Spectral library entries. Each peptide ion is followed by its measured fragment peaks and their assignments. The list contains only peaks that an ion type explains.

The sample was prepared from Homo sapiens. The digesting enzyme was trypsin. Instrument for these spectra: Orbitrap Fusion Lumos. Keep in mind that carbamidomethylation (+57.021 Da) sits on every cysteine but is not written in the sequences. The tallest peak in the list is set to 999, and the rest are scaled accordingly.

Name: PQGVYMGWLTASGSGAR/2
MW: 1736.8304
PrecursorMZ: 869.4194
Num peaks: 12
175.118 282 y1
226.118 465 b2
283.139 275 b3
354.213 280 a4
382.210 314 b4
706.354 373 y8
819.433 275 y9
1005.510 458 y10
1062.528 999 y11
1193.565 525 y12
1356.629 936 y13
1512.721 606 y15
Certainty: 0.99

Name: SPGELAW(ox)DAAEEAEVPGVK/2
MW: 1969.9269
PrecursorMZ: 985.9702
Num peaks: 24
155.081 83 internal PG
157.097 109 a2
185.092 65 b2
242.113 116 b3
246.184 50 y2
284.123 109 internal PGE
343.158 66 a4
371.156 255 b4
389.144 53 internal AW(ox)D
397.210 75 internal PGEL
400.255 999 y4
456.246 100 a5
484.241 93 b5
499.324 132 y5
537.268 57 b6-H2O
555.283 71 b6
699.402 73 y7
872.378 66 b8
1028.526 136 y10
1099.552 79 y11
1214.579 121 y12
1416.653 154 y13
1487.708 172 y14
1600.764 66 y15
Certainty: 0.90